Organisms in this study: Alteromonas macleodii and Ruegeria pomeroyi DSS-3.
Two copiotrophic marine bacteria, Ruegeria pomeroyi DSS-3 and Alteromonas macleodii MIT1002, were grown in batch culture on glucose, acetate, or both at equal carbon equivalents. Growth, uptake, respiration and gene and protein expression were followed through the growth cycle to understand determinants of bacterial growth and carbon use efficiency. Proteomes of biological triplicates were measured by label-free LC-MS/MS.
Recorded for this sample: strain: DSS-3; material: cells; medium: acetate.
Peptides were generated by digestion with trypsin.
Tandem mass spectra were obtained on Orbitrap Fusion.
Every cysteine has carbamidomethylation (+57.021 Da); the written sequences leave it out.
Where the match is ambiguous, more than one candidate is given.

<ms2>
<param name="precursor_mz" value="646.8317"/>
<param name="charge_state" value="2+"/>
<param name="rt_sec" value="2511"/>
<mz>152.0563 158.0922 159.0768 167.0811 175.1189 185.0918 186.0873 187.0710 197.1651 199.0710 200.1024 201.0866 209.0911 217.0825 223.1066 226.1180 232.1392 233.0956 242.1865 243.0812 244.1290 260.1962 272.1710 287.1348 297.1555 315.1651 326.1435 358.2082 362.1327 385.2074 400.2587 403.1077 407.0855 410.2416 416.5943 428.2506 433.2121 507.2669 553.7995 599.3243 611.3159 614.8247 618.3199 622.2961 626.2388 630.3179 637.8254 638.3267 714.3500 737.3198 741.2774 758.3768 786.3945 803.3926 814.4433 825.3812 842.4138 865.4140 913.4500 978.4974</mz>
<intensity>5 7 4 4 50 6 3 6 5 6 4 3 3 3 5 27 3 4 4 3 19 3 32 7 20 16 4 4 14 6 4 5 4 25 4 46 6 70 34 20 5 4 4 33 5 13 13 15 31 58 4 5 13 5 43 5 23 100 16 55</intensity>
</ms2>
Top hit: ADKLKDDFGQR (confidence 99%)
Chemical formula: C55H89N17O19
Explained intensity: 63%
Cleavages seen: 8 of 10
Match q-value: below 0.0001
Precursor neutral mass: 1291.649 Da
Residues whose order the peaks leave open: F8-Q10
Fragment ions: 158.0922 is y1-NH3, 159.0768 is a2, 175.1189 is y1, 186.0873 is internal GQ, 187.0710 is b2, 242.1865 is internal KL, 244.1290 is internal DK, 297.1555 is b3-H2O, 315.1651 is b3, 410.2416 is b4-H2O, 428.2506 is b4, 433.2121 is y7++, 507.2669 is y4, 553.7995 is y9++, 611.3159 is y10++, 622.2961 is y5, 637.8254 is prec-H2O++, 638.3267 is prec-H2O++ iso1, 737.3198 is y6, 786.3945 is b7, 865.4140 is y7, 978.4974 is y8